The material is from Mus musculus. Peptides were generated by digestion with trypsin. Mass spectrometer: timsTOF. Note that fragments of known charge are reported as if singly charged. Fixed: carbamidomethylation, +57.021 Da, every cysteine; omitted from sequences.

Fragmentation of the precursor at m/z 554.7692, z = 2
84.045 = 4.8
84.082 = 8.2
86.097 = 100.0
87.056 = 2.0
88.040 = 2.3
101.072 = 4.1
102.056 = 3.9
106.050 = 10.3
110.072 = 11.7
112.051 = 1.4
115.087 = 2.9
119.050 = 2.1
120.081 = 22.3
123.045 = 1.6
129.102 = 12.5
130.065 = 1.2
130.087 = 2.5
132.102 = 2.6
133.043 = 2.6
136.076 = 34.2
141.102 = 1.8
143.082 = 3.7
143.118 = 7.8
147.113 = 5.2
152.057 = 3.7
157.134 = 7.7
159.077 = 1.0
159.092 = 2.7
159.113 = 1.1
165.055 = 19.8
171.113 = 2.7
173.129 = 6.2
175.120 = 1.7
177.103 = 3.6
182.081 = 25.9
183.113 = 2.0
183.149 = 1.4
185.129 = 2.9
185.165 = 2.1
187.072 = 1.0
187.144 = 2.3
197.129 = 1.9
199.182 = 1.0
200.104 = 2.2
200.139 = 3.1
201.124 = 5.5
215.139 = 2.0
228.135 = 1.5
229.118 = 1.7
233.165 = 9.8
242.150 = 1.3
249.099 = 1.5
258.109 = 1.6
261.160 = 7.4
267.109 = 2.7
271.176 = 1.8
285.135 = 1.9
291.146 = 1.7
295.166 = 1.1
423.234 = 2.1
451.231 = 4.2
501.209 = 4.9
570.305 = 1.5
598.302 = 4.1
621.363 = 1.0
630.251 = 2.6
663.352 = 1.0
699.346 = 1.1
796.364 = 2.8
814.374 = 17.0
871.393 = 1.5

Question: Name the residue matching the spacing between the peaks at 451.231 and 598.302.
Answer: Taking the difference yields 147.071, in agreement with phenylalanine (F), residue mass 147.068.

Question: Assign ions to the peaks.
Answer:
* 182.081 = y1 +Y
* 295.166 = y2 +L
* 185.129 = b2 +AL
* 451.231 = b4 +EH
* 598.302 = b5 +F
* 699.346 = b6 +T
* 814.374 = b7 +D
* 796.364 = b7-H2O
* 157.134 = a2
* 423.234 = a4
* 570.305 = a5
* 201.124 = internal DL-CO
* 229.118 = internal DL
* 249.099 = internal EH-H2O
* 267.109 = internal EH
* 285.135 = internal HF
* 501.209 = internal HFTD
* 84.045 = Imm-E-H2O
* 86.097 = Imm-L/I
* 88.040 = Imm-D
* 102.056 = Imm-E
* 110.072 = Imm-H
* 120.081 = Imm-F
* 136.076 = Imm-Y

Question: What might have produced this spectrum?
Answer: ALEHFTDLY [near certain, 99%]

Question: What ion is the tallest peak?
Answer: At m/z 86.097: Imm-L/I, corresponding to the immonium ion of leucine or isoleucine.

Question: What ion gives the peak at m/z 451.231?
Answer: The peak at m/z 451.231 is b4: the first 4 residues (ALEH), charge 1+.